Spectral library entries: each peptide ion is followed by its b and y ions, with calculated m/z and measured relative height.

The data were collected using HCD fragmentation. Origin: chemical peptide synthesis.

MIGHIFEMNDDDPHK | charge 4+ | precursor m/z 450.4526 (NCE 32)
MZ: 147.113, I: 14.2, label: y1
MZ: 191.116, I: 22.8, label: y3^2
MZ: 245.132, I: 4.1, label: b2
MZ: 248.629, I: 6.6, label: y4^2
MZ: 284.172, I: 25.6, label: y2
MZ: 306.143, I: 5.6, label: y5^2
MZ: 363.656, I: 3.5, label: y6^2
MZ: 381.224, I: 100.0, label: y3
MZ: 414.707, I: 3.3, label: b7^2
MZ: 420.678, I: 4.1, label: y7^2
MZ: 439.212, I: 11.7, label: b4
MZ: 486.198, I: 2.9, label: y8^2
MZ: 496.251, I: 11.7, label: y4
MZ: 552.296, I: 5.9, label: b5
MZ: 611.278, I: 19.2, label: y5
MZ: 699.365, I: 6.2, label: b6
MZ: 726.305, I: 22.9, label: y6
MZ: 828.407, I: 13.1, label: b7
MZ: 840.348, I: 21.5, label: y7
MZ: 959.448, I: 1.4, label: b8
MZ: 971.389, I: 6.3, label: y8
MZ: 1100.431, I: 2.9, label: y9
MZ: 1247.500, I: 1.6, label: y10

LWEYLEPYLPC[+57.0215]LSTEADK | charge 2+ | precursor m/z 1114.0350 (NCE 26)
MZ: 300.171, I: 13.6, label: b2
MZ: 333.177, I: 1.4, label: y3
MZ: 429.213, I: 14.1, label: b3
MZ: 592.277, I: 13.0, label: b4
MZ: 650.299, I: 3.8, label: y6
MZ: 697.337, I: 2.1, label: y12^2
MZ: 705.361, I: 16.8, label: b5
MZ: 834.403, I: 48.0, label: b6
MZ: 1020.467, I: 49.3, label: y9
MZ: 1057.493, I: 1.5, label: y17^2
MZ: 1094.519, I: 5.0, label: b8
MZ: 1133.551, I: 7.1, label: y10
MZ: 1207.603, I: 15.8, label: b9
MZ: 1296.614, I: 1.9, label: y11
MZ: 1393.667, I: 100.0, label: y12
MZ: 1522.709, I: 19.2, label: y13
MZ: 1635.793, I: 5.2, label: y14
MZ: 1798.857, I: 1.5, label: y15

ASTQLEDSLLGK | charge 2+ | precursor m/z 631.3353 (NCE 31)
MZ: 147.113, I: 34.6, label: y1
MZ: 159.076, I: 25.0, label: b2
MZ: 204.134, I: 52.0, label: y2
MZ: 317.218, I: 24.0, label: y3
MZ: 388.183, I: 6.9, label: b4
MZ: 430.302, I: 6.8, label: y4
MZ: 501.267, I: 8.3, label: b5
MZ: 501.777, I: 6.5, label: y9^2
MZ: 517.334, I: 15.8, label: y5
MZ: 552.301, I: 6.8, label: y10^2
MZ: 632.361, I: 38.8, label: y6
MZ: 761.404, I: 75.4, label: y7
MZ: 874.488, I: 100.0, label: y8
MZ: 1002.547, I: 21.2, label: y9
MZ: 1103.594, I: 12.2, label: y10

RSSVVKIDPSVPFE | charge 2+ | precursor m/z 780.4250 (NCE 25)
MZ: 148.060, I: 1.1, label: y1
MZ: 244.140, I: 0.3, label: b2
MZ: 295.129, I: 6.3, label: y2
MZ: 392.182, I: 100.0, label: y3
MZ: 430.241, I: 1.2, label: b4
MZ: 443.261, I: 1.4, label: b8^2
MZ: 491.250, I: 3.1, label: y4
MZ: 491.788, I: 1.6, label: b9^2
MZ: 529.309, I: 4.5, label: b5
MZ: 535.304, I: 1.6, label: b10^2
MZ: 584.838, I: 33.4, label: b11^2
MZ: 633.364, I: 5.3, label: b12^2
MZ: 657.404, I: 3.1, label: b6
MZ: 675.335, I: 17.1, label: y6
MZ: 706.898, I: 8.1, label: b13^2
MZ: 770.488, I: 7.9, label: b7
MZ: 790.362, I: 2.6, label: y7
MZ: 885.515, I: 28.2, label: b8
MZ: 903.446, I: 0.3, label: y8
MZ: 982.568, I: 0.5, label: b9
MZ: 1031.541, I: 1.0, label: y9
MZ: 1069.600, I: 1.3, label: b10
MZ: 1130.609, I: 0.4, label: y10
MZ: 1168.668, I: 48.5, label: b11

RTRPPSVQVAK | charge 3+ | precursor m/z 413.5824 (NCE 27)
MZ: 147.113, I: 24.9, label: y1
MZ: 207.632, I: 2.0, label: b3^2
MZ: 218.150, I: 9.9, label: y2
MZ: 317.218, I: 1.5, label: y3
MZ: 348.201, I: 1.3, label: b6^2
MZ: 364.719, I: 0.7, label: y7^2
MZ: 397.735, I: 9.2, label: b7^2
MZ: 414.257, I: 82.7, label: b3
MZ: 445.277, I: 1.2, label: y4
MZ: 461.764, I: 56.4, label: b8^2
MZ: 491.296, I: 0.4, label: y9^2
MZ: 511.299, I: 67.0, label: b9^2
MZ: 541.819, I: 1.4, label: y10^2
MZ: 544.345, I: 1.3, label: y5
MZ: 546.817, I: 100.0, label: b10^2
MZ: 631.377, I: 1.0, label: y6
MZ: 728.430, I: 0.9, label: y7
MZ: 825.483, I: 1.2, label: y8
MZ: 922.522, I: 0.7, label: b8

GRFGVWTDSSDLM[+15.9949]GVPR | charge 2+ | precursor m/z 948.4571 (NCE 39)
MZ: 175.119, I: 54.2, label: y1
MZ: 214.130, I: 15.5, label: b2
MZ: 272.172, I: 52.8, label: y2
MZ: 428.262, I: 27.3, label: y4
MZ: 517.288, I: 13.6, label: b5
MZ: 688.381, I: 8.2, label: y6
MZ: 703.367, I: 10.9, label: b6
MZ: 919.442, I: 72.7, label: b8
MZ: 1208.533, I: 100.0, label: b11
MZ: 1321.617, I: 13.2, label: b12

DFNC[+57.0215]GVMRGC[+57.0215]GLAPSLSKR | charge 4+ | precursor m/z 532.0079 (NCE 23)
MZ: 175.119, I: 5.3, label: y1
MZ: 263.103, I: 21.5, label: b2
MZ: 344.211, I: 16.0, label: y6^2
MZ: 377.146, I: 4.1, label: b3
MZ: 434.575, I: 7.6, label: y12^3
MZ: 478.255, I: 22.0, label: y13^3
MZ: 511.278, I: 6.3, label: y14^3
MZ: 530.285, I: 59.5, label: y15^3
MZ: 537.176, I: 3.7, label: b4
MZ: 573.308, I: 6.2, label: y11^2
MZ: 583.629, I: 40.6, label: y16^3
MZ: 621.643, I: 100.0, label: y17^3
MZ: 687.415, I: 13.4, label: y6
MZ: 794.924, I: 6.5, label: y15^2

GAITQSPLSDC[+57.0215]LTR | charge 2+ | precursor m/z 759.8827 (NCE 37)
MZ: 129.066, I: 1.4, label: b2
MZ: 175.119, I: 12.0, label: y1
MZ: 242.150, I: 14.6, label: b3
MZ: 276.167, I: 2.3, label: y2
MZ: 343.198, I: 13.0, label: b4
MZ: 481.242, I: 7.2, label: y8^2
MZ: 549.281, I: 32.3, label: y4
MZ: 664.308, I: 8.9, label: y5
MZ: 751.340, I: 24.4, label: y6
MZ: 864.424, I: 11.0, label: y7
MZ: 961.477, I: 100.0, label: y8
MZ: 1048.509, I: 69.6, label: y9
MZ: 1176.568, I: 14.2, label: y10
MZ: 1277.615, I: 18.5, label: y11

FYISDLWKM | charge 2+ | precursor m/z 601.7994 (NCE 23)
MZ: 150.058, I: 7.3, label: y1
MZ: 278.153, I: 15.0, label: y2
MZ: 311.139, I: 69.6, label: b2
MZ: 424.223, I: 11.5, label: b3
MZ: 446.733, I: 4.8, label: y7^2
MZ: 464.233, I: 6.7, label: y3
MZ: 511.255, I: 2.8, label: b4
MZ: 527.274, I: 4.3, label: b8^2
MZ: 528.265, I: 2.9, label: y8^2
MZ: 577.317, I: 4.1, label: y4
MZ: 626.282, I: 4.2, label: b5
MZ: 692.344, I: 7.4, label: y5
MZ: 739.366, I: 5.0, label: b6
MZ: 779.376, I: 51.3, label: y6
MZ: 892.460, I: 100.0, label: y7
MZ: 925.445, I: 10.8, label: b7
MZ: 1053.540, I: 3.9, label: b8
MZ: 1055.523, I: 11.2, label: y8

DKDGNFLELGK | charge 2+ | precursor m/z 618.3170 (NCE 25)
MZ: 147.113, I: 10.0, label: y1
MZ: 204.134, I: 32.9, label: y2
MZ: 244.129, I: 28.7, label: b2
MZ: 317.218, I: 32.7, label: y3
MZ: 359.156, I: 23.3, label: b3
MZ: 395.690, I: 0.8, label: b7^2
MZ: 416.178, I: 3.0, label: b4
MZ: 446.261, I: 18.8, label: y4
MZ: 530.221, I: 4.7, label: b5
MZ: 559.345, I: 12.8, label: y5
MZ: 560.803, I: 55.9, label: y10^2
MZ: 677.289, I: 4.8, label: b6
MZ: 706.413, I: 17.2, label: y6
MZ: 790.373, I: 7.7, label: b7
MZ: 820.456, I: 6.8, label: y7
MZ: 877.478, I: 38.5, label: y8
MZ: 919.416, I: 16.1, label: b8
MZ: 992.505, I: 100.0, label: y9
MZ: 1032.500, I: 16.4, label: b9
MZ: 1089.521, I: 6.3, label: b10

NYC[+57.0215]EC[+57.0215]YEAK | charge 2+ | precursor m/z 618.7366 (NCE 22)
MZ: 147.113, I: 5.5, label: y1
MZ: 218.150, I: 11.5, label: y2
MZ: 278.114, I: 40.9, label: b2
MZ: 347.193, I: 5.8, label: y3
MZ: 438.144, I: 13.2, label: b3
MZ: 480.184, I: 14.9, label: y7^2
MZ: 510.256, I: 5.9, label: y4
MZ: 561.715, I: 35.5, label: y8^2
MZ: 670.286, I: 13.6, label: y5
MZ: 727.217, I: 1.5, label: b5
MZ: 799.329, I: 29.4, label: y6
MZ: 890.281, I: 1.4, label: b6
MZ: 959.360, I: 100.0, label: y7
MZ: 1019.323, I: 2.7, label: b7
MZ: 1090.360, I: 1.3, label: b8
MZ: 1122.423, I: 2.1, label: y8

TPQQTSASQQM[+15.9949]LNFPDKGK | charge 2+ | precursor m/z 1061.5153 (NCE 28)
MZ: 204.134, I: 8.4, label: y2
MZ: 332.229, I: 28.8, label: y3
MZ: 455.225, I: 22.1, label: b4
MZ: 544.309, I: 100.0, label: y5
MZ: 556.273, I: 23.1, label: b5
MZ: 691.377, I: 32.7, label: y6
MZ: 714.342, I: 11.3, label: b7
MZ: 805.420, I: 24.6, label: y7
MZ: 898.436, I: 7.3, label: y16^2
MZ: 918.504, I: 11.9, label: y8
MZ: 929.432, I: 6.4, label: b9
MZ: 962.465, I: 37.3, label: y17^2
MZ: 1010.991, I: 26.5, label: y18^2
MZ: 1057.491, I: 8.2, label: b10
MZ: 1408.689, I: 27.0, label: y12
MZ: 1479.726, I: 10.8, label: y13
MZ: 1578.722, I: 8.1, label: b14

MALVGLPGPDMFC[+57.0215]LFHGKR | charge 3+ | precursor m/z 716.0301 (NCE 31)
MZ: 175.119, I: 6.1, label: y1
MZ: 203.085, I: 18.2, label: b2
MZ: 303.214, I: 1.0, label: y2
MZ: 316.169, I: 16.1, label: b3
MZ: 360.235, I: 4.5, label: y3
MZ: 415.237, I: 2.1, label: b4
MZ: 472.259, I: 2.8, label: b5
MZ: 497.294, I: 5.4, label: y4
MZ: 585.343, I: 1.2, label: b6
MZ: 598.297, I: 2.8, label: y9^2
MZ: 644.363, I: 4.0, label: y5
MZ: 655.810, I: 1.4, label: y10^2
MZ: 704.337, I: 14.6, label: y11^2
MZ: 732.847, I: 12.9, label: y12^2
MZ: 757.447, I: 2.7, label: y6
MZ: 781.374, I: 100.0, label: y13^2
MZ: 837.916, I: 3.8, label: y14^2
MZ: 866.427, I: 7.5, label: y15^2
MZ: 915.961, I: 3.9, label: y16^2
MZ: 917.477, I: 5.4, label: y7
MZ: 951.497, I: 0.5, label: b10
MZ: 972.503, I: 0.5, label: y17^2
MZ: 1008.021, I: 0.5, label: y18^2
MZ: 1064.546, I: 6.1, label: y8
MZ: 1195.586, I: 4.2, label: y9
MZ: 1310.613, I: 1.8, label: y10
MZ: 1407.666, I: 1.7, label: y11
MZ: 1464.688, I: 2.6, label: y12
MZ: 1561.740, I: 2.8, label: y13

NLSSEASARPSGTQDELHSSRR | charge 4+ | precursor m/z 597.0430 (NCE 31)
MZ: 169.100, I: 3.4, label: y4^3
MZ: 175.119, I: 9.4, label: y1
MZ: 228.134, I: 10.5, label: b2
MZ: 315.166, I: 1.7, label: b3
MZ: 321.675, I: 1.9, label: y5^2
MZ: 378.217, I: 4.0, label: y6^2
MZ: 442.738, I: 10.5, label: y7^2
MZ: 566.287, I: 2.4, label: y15^3
MZ: 579.281, I: 2.5, label: b12^2
MZ: 595.298, I: 7.3, label: y16^3
MZ: 618.977, I: 15.6, label: y17^3
MZ: 642.343, I: 2.8, label: y5
MZ: 643.316, I: 2.3, label: y11^2
MZ: 661.991, I: 10.7, label: y18^3
MZ: 685.651, I: 2.4, label: b20^3
MZ: 691.002, I: 25.1, label: y19^3
MZ: 720.013, I: 100.0, label: y20^3
MZ: 735.358, I: 5.5, label: y13^2
MZ: 757.707, I: 3.7, label: y21^3